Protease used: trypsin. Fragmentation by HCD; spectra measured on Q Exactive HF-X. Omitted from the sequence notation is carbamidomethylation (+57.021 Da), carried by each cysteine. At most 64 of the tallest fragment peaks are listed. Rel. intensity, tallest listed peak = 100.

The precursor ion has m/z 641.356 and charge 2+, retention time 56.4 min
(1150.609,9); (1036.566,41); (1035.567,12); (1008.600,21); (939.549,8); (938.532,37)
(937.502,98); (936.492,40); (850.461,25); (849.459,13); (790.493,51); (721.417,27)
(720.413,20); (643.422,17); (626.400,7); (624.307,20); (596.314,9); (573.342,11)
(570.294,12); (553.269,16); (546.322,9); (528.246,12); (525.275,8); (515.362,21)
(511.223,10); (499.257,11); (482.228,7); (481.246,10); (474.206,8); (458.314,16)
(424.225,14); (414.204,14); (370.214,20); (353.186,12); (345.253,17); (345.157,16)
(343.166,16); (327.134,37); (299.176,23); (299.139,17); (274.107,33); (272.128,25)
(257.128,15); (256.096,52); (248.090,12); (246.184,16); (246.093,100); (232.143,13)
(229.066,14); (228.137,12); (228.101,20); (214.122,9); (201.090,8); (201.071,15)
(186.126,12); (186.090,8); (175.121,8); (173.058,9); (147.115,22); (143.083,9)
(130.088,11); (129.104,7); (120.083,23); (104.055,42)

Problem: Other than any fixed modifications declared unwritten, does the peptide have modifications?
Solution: Nope.

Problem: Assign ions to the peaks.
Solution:
mz,ion
147.115,y1+ +K
246.184,y2+ +V
345.253,y3+ +V
515.362,y5+ +GI
643.422,y6+ +Q
790.493,y7+ +F
1008.600,y9+ +AF
173.058,b2+ +DG
274.107,b3+ +T
129.104,y1-H2O+
130.088,y1-NH3+
626.400,y6-NH3+
546.322,y10-H2O++
256.096,b3-H2O+
327.134,b4-H2O+
474.206,b5-H2O+
299.176,int QGI
120.083,imm(F)

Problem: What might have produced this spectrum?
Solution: DGTAFFQGIVVK
Match confidence: 99%
Could also be: -
Probably co-isolated: MNVSEFDILGR [z=2] - y1+ 175.121, y2+ 232.143, b2+ 246.093, y4+ 458.314, y5+ 573.342, y6+ 720.413, y7+ 849.459, y8+ 936.492, y9+ 1035.567